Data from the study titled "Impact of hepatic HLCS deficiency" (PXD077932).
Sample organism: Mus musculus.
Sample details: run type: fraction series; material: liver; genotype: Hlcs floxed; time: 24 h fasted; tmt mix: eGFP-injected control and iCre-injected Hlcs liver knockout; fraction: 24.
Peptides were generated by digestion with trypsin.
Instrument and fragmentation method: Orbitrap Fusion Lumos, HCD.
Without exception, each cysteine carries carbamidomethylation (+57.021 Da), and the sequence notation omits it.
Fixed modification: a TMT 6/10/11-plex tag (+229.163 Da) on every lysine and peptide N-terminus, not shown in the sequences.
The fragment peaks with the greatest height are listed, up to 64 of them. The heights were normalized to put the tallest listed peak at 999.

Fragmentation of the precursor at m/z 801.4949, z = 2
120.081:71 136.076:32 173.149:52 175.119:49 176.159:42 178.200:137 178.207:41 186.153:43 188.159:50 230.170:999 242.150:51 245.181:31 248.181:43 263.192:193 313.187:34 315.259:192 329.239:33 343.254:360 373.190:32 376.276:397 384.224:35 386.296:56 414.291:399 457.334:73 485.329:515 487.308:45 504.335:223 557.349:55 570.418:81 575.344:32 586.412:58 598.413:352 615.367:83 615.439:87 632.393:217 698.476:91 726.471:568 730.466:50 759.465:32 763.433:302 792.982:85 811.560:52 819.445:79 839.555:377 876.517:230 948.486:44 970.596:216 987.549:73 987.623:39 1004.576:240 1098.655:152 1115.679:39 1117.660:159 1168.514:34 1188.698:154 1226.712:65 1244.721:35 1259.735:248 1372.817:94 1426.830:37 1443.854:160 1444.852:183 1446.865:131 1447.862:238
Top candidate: LAALQLMQQK 99%
Modifications: only the fixed ones
Calculated monoisotopic mass: 1600.9740 Da
Mass error: +0.8 ppm
Intensity explained: 76%
Backbone bonds with an ion: 9 of 9
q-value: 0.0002
Order taken from the database: none
Marked peaks: intact tag = 230.170, b5+ = 726.471, b3+ = 485.329, b2+ = 414.291, y1+ = 376.276, b6+ = 839.555, b1+ = 343.254, b4+ = 598.413, y4+ = 763.433, y9+ = 1259.735, y6+ = 1004.576, y5+ = 876.517, y2+ = 504.335, y3+ = 632.393, b7+ = 970.596, a1+ = 315.259, y7+ = 1117.660, y8+ = 1188.698, b8+ = 1098.655, a5+ = 698.476, prec-NH3++ = 792.982, y3-NH3+ = 615.367, a4+ = 570.418, y6-NH3+ = 987.549, a3+ = 457.334, b9+ = 1226.712, a2+ = 386.296, a6+ = 811.560, LQ internal = 242.150, y2-NH3+ = 487.308, AALQ internal = 384.224, ALQ internal = 313.187, QLM internal = 373.190
Apparently also in the isolation window: VIDFDENTALDDTEEGSFR (3+), giving y1+ = 175.119, b3+ = 557.349, b5+ = 819.445, b6+ = 948.486, y10+ = 1168.514